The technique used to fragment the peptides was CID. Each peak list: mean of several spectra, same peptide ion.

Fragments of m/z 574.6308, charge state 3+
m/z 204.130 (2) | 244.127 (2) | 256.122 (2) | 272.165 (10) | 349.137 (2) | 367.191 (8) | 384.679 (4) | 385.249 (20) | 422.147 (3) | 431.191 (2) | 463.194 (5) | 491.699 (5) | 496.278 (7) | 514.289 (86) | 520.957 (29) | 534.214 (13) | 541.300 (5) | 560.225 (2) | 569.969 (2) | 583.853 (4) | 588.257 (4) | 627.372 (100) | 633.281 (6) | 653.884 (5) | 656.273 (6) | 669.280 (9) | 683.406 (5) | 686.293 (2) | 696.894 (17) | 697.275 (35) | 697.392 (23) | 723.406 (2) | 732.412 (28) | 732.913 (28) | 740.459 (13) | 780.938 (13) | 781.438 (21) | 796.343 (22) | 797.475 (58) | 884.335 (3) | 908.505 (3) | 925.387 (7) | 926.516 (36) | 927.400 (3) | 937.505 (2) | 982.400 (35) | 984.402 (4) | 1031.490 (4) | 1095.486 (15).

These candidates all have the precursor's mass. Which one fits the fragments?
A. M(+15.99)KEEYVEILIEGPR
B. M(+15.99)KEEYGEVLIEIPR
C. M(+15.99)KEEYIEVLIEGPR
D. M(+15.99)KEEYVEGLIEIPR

Answer: D
Tally of matched b and y ions: 9 for A, 11 for B, 4 for C and 16 for D.

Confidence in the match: 99%
Peaks accounted for:
* 627.372 = y5
* 514.289 = y4
* 797.475 = y7
* 926.516 = y8
* 697.275 = b5
* 982.400 = b8
* 796.343 = b6
* 385.249 = y3
* 1095.486 = b9
* 534.214 = b4
* 740.459 = y6
* 272.165 = y2
* 669.280 = a5
* 925.387 = b7
* 496.278 = y4-H2O
* 633.281 = b5-CH4SO
* 491.699 = b8(2+)
* 463.194 = b7(2+)
* 1031.490 = b9-CH4SO
* 908.505 = y8-H2O
* 422.147 = internal EEY
* 349.137 = b5(2+)